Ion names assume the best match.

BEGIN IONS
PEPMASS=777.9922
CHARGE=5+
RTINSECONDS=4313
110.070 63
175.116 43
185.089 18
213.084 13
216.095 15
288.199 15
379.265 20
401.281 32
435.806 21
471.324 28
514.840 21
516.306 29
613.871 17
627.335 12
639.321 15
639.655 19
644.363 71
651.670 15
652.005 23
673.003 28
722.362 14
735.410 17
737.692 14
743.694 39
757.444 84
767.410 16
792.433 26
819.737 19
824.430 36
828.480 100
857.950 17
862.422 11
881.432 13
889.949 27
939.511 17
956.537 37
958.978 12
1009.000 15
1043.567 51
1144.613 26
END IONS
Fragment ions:
175.116 y1
288.199 y2
401.281 y3
516.306 y4
644.363 y5
757.444 y6
828.480 y7
956.537 y8
1043.567 y9
1144.613 y10
379.265 b3^2
435.806 b4^2
471.324 b5^2
514.840 b6^2
767.410 b10^2
824.430 b11^2
889.949 b12^2
639.321 b13^3
1009.000 b14^2
673.003 b14^3
743.694 b16^3
627.335 y5-NH3
939.511 y8-NH3
881.432 b12-NH3^2
185.089 int(PD-CO)
213.084 int(PD)
216.095 int(SQ)
110.070 H immonium
639.655 b13^3 13C
Best candidate: (+229.16)-K(+229.16)AVLASM(+15.99)DNENMHTPDIGGQGTTSQAIQDIIR, probability 0.98
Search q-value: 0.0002; Source protein: Isocitrate dehydrogenase [NAD] subunit gamma 1, mitochondrial (Idh3g, P70404); Protein positions: 350-381; Neutral mass: 3884.925 Da; Residues the ladder does not order: K1-V3, M7-E10, P15-D16, I17-T22

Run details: Sample: Mus musculus. Sample conditions: run type: fraction series; material: striatum; mixed conditions: vehicle + L-dopa and sitagliptin + L-dopa; fraction: fraction 07. The peptides come from proteins digested with trypsin. Acquisition details: instrument Orbitrap Exploris 240, fragmentation HCD.